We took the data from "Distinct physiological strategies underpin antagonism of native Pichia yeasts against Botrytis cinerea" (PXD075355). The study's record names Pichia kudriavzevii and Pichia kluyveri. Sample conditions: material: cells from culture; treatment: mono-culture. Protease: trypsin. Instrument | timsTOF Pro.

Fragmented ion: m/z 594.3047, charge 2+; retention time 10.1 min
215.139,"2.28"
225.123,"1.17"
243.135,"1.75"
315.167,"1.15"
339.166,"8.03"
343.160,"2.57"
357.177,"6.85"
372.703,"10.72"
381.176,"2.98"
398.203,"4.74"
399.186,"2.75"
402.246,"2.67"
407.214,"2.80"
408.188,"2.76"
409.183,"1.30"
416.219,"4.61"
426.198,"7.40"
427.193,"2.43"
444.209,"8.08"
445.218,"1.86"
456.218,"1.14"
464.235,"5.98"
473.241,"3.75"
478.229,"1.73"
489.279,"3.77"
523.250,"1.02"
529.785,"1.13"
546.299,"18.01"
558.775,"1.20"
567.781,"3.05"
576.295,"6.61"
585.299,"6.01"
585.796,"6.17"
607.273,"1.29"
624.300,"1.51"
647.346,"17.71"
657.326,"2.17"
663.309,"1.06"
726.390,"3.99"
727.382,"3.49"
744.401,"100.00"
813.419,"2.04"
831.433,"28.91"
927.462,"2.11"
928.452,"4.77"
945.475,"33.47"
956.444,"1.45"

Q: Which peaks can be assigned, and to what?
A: 402.25 -> y(3) +QVR, 489.28 -> y(4) +S, 546.30 -> y(5) +G, 647.35 -> y(6) +T, 744.40 -> y(7) +P, 372.70 -> y(7)++, 831.43 -> y(8) +S, 416.22 -> y(8)++, 945.48 -> y(9) +N, 473.24 -> y(9)++, 529.79 -> y(10)++ +I, 243.14 -> b(2) +EI, 357.18 -> b(3) +N, 444.21 -> b(4) +S, 726.39 -> y(7)-H2O, 813.42 -> y(8)-H2O, 407.21 -> y(8)-H2O++, 927.46 -> y(9)-H2O, 928.45 -> y(9)-NH3, 464.24 -> y(9)-H2O++, 225.12 -> b(2)-H2O, 339.17 -> b(3)-H2O, 426.20 -> b(4)-H2O, 523.25 -> b(5)-H2O, 624.30 -> b(6)-H2O, 215.14 -> a(2), 585.30 -> parent-H2O++, 585.80 -> parent-NH3++, 315.17 -> int INS, 343.16 -> int SPTG

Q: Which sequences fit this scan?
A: EINSPTGSQVR
Certainty: secure, 99%